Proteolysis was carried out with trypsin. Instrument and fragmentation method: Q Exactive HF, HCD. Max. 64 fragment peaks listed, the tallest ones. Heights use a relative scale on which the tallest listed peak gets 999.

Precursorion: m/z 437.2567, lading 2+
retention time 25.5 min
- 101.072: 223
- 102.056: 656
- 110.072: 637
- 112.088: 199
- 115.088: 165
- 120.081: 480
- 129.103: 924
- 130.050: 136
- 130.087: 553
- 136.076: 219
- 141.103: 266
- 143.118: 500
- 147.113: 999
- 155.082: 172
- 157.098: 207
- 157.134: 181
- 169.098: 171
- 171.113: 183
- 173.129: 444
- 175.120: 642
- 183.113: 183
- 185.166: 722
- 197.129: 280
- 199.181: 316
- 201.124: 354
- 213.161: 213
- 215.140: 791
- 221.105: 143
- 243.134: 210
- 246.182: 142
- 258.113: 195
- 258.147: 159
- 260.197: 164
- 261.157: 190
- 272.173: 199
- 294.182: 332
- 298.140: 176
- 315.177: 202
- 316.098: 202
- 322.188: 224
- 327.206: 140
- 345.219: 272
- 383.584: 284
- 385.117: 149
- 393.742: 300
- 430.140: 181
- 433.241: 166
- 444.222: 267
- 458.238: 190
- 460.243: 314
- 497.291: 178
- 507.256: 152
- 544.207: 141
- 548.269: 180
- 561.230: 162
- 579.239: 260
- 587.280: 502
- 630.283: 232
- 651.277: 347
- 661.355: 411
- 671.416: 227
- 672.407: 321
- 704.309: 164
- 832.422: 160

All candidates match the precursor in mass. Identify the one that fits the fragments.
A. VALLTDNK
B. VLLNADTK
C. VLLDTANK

VLLDTANK, candidate C. The number of matched b and y ions is 3 for A, 4 for B and 6 for C.

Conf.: 99%
Fragment annotation:
147.11	y1
261.16	y2
433.24	y4
548.27	y5
661.36	y6
213.16	b2
129.10	y1-H2O
130.09	y1-NH3
185.17	a2